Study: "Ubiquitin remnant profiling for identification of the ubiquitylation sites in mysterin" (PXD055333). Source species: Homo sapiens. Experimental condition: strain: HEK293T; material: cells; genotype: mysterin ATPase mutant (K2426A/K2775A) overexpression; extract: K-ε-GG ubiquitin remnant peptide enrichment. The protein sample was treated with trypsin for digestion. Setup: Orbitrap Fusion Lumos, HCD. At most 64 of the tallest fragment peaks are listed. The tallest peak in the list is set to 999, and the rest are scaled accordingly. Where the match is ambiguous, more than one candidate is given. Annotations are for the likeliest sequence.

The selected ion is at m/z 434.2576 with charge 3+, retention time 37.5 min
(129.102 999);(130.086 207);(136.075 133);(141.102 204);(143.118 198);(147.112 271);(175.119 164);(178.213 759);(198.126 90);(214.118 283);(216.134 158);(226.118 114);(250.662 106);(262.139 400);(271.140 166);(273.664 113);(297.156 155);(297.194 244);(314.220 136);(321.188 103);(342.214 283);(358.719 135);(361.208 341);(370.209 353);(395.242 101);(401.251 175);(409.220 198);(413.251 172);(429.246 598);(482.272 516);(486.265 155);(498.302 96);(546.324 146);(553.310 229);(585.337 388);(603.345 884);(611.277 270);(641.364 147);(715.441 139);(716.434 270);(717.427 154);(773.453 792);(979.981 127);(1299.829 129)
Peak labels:
- y1, 147.112
- y2, 262.139
- y3, 361.208
- y4, 603.345
- y5, 716.434
- y5^2, 358.719
- y6, 773.453
- b2, 216.134
- b5, 429.246
- b7, 585.337
- y1-18, 129.102
- y1-17, 130.086
- b2-18, 198.126
- a5, 401.251
- internal GGV, 214.118
- internal KGGV, 342.214
- internal GIK(+114.04), 413.251
Call: SKGGVVGIK(+114.04)VDK
P(correct): 99%
Precursor error: -0.1 ppm
Bond coverage: 8 of 11
Measured neutral mass: 1299.751 Da
Residues whose order the peaks leave open: S1-K2, G3-V5